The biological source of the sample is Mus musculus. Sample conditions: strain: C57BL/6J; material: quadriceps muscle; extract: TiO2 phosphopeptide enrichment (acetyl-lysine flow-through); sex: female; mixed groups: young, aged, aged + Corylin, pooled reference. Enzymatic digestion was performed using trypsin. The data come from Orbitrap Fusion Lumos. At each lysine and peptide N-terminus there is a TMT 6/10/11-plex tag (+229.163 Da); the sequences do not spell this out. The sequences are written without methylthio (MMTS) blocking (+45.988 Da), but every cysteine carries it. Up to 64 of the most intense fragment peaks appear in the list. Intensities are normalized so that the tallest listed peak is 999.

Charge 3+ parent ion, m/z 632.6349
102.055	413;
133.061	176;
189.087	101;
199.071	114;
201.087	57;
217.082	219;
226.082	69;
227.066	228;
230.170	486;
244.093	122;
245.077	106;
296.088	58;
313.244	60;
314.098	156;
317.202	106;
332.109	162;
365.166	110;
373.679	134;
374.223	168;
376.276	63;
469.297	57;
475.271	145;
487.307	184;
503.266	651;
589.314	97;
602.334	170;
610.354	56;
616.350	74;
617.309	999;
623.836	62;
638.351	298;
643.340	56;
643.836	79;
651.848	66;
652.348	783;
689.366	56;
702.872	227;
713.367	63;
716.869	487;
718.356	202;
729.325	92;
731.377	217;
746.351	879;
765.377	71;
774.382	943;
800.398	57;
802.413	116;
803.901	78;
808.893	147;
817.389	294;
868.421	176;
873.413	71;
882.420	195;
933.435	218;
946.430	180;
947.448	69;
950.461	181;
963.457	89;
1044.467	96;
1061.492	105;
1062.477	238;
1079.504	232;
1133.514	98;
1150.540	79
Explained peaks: 102.055 E immonium; 230.170 cleaved tag; 245.077 y2-H2O; 317.202 b1; 332.109 y3-H2O; 374.223 b2; 475.271 a3; 503.266 b3; 589.314 a4; 602.334 int. KED; 617.309 b4; 643.340 b8-NH3 2+; 689.366 int. KEDS; 718.356 a5; 729.325 b5-NH3; 746.351 b5; 765.377 b10-NH3 2+; 808.893 b11-NH3 2+; 817.389 b6; 873.413 b12-NH3 2+; 933.435 y6-H2O; 1061.492 y7-H2O; 1062.477 y7-NH3; 1079.504 y7; 1133.514 y8-NH3; 1150.540 y8
Proposed peptide: SGENEAQKEDSED
Assignment confidence: very strong, 99%
Modifications: only the fixed ones
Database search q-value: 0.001
Protein's organism: Mus musculus
Neutral mass: 1894.883 Da
Cleavage: one end was not made by the enzyme
Order not shown by the fragments: Q7-D13